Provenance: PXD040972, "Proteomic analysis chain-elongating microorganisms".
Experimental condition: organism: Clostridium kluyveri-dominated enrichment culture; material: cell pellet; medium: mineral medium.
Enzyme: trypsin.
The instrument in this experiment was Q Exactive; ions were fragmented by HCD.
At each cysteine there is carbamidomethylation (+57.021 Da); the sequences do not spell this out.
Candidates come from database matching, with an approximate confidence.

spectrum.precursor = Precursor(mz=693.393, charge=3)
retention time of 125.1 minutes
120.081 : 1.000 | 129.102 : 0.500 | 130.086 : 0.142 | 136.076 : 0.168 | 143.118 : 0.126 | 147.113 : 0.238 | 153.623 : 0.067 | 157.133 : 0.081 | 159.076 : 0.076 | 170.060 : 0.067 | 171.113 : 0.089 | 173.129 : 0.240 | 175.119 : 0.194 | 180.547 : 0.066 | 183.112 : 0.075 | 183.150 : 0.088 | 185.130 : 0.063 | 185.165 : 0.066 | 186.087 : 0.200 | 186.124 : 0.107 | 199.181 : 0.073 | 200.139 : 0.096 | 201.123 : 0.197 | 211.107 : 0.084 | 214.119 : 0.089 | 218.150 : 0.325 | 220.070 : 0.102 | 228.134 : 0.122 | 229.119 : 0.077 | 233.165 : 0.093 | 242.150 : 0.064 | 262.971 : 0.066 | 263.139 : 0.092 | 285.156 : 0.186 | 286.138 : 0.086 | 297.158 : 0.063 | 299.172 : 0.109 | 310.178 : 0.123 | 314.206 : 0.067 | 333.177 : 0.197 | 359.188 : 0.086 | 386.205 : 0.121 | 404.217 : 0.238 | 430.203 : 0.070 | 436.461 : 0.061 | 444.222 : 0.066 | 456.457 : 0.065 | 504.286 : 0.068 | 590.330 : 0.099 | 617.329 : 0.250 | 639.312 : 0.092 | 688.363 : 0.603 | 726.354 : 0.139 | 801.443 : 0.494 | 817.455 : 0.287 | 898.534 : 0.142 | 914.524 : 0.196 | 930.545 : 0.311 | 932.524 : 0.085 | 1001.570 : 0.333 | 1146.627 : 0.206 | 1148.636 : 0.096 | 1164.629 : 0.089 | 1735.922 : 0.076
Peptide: KFINSLNLFSLLANVADAK (secure, 99%)
Mods: none; Intensity explained: 72%; Bond coverage: 12 of 18; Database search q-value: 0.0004
Peak assignments:
120.081 : 1.000 Imm-F | 129.102 : 0.500 y1-H2O | 130.086 : 0.142 y1-NH3 | 136.076 : 0.168 ? | 143.118 : 0.126 internal-VA-CO | 147.113 : 0.238 y1 | 153.623 : 0.067 ? | 157.133 : 0.081 internal-LA-CO | 159.076 : 0.076 ? | 170.060 : 0.067 ? | 171.113 : 0.089 internal-VA | 173.129 : 0.240 ? | 175.119 : 0.194 ? | 180.547 : 0.066 ? | 183.112 : 0.075 ? | 183.150 : 0.088 ? | 185.130 : 0.063 internal-LA | 185.165 : 0.066 ? | 186.087 : 0.200 internal-AN | 186.124 : 0.107 b3-H2O++ | 199.181 : 0.073 ? | 200.139 : 0.096 y2-H2O | 201.123 : 0.197 y2-NH3 | 211.107 : 0.084 ? | 214.119 : 0.089 internal-NV | 218.150 : 0.325 y2 | 220.070 : 0.102 ? | 228.134 : 0.122 internal-IN | 229.119 : 0.077 ? | 233.165 : 0.093 ? | 242.150 : 0.064 ? | 262.971 : 0.066 ? | 263.139 : 0.092 ? | 285.156 : 0.186 internal-ANV | 286.138 : 0.086 internal-VAD | 297.158 : 0.063 ? | 299.172 : 0.109 internal-LAN | 310.178 : 0.123 ? | 314.206 : 0.067 internal-SLL | 333.177 : 0.197 y3 | 359.188 : 0.086 ? | 386.205 : 0.121 y4-H2O | 404.217 : 0.238 y4 | 430.203 : 0.070 ? | 436.461 : 0.061 ? | 444.222 : 0.066 ? | 456.457 : 0.065 ? | 504.286 : 0.068 ? | 590.330 : 0.099 b5 | 617.329 : 0.250 y6 | 639.312 : 0.092 ? | 688.363 : 0.603 y7 | 726.354 : 0.139 ? | 801.443 : 0.494 y8 | 817.455 : 0.287 b7 | 898.534 : 0.142 ? | 914.524 : 0.196 y9 | 930.545 : 0.311 b8 | 932.524 : 0.085 ? | 1001.570 : 0.333 y10 | 1146.627 : 0.206 b10-H2O | 1148.636 : 0.096 y11 | 1164.629 : 0.089 b10 | 1735.922 : 0.076 ?